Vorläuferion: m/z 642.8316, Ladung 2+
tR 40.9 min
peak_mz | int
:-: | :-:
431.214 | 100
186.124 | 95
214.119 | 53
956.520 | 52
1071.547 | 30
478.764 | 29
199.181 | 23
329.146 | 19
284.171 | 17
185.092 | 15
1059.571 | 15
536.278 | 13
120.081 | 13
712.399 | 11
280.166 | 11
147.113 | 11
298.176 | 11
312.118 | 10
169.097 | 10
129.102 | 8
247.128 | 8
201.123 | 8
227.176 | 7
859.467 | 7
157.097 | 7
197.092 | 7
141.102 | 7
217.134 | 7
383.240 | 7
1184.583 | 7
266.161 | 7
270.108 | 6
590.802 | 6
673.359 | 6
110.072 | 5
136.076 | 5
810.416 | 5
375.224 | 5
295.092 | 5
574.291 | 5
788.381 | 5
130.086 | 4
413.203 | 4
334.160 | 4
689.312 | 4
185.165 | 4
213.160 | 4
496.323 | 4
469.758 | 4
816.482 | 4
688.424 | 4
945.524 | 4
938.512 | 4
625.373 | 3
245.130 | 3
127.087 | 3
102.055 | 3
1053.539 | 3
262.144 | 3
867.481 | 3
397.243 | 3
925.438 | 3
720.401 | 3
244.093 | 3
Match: NVDPFSELVHK - 99%
Modified residues: none
Precursor error: -1.8 ppm
Share of listed intensity explained: 59%
Bond coverage: 9 of 10
Organism: Psylliodes chrysocephalus
Measured neutral mass: 1283.649 Da
What each peak is: 102.055 (imm. E), 110.072 (imm. H), 120.081 (imm. F), 129.102 (y1-18), 130.086 (y1-17), 147.113 (y1), 185.165 (internal-LV-28), 186.124 (a2), 197.092 (b2-17), 213.160 (internal-LV), 214.119 (b2), 217.134 (internal-PF-28), 245.130 (internal-PF), 266.161 (y2-18), 284.171 (y2), 312.118 (b3-17), 329.146 (b3), 383.240 (y3), 469.758 (y8-18^2), 478.764 (y8^2), 496.323 (y4), 536.278 (y9^2), 574.291 (internal-PFSEL), 625.373 (y5), 673.359 (internal-PFSELV), 712.399 (y6), 859.467 (y7), 938.512 (y8-18), 956.520 (y8), 1053.539 (y9-18), 1071.547 (y9)
Likely also present: IINEQSLILDK/2 at m/z 643.37, with 227.176 (b2), 375.224 (y3), 688.424 (y6), 816.482 (y7), 945.524 (y8), 1059.571 (y9)

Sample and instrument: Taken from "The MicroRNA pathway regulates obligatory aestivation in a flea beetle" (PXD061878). Species: Psylliodes chrysocephalus. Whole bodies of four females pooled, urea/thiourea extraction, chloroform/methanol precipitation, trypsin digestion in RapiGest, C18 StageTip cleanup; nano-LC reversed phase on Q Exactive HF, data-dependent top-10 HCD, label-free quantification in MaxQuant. Conditions of this sample: material: whole body, adult females (pool of 4). Protein digestion was performed with trypsin. MS/MS fragmentation: HCD.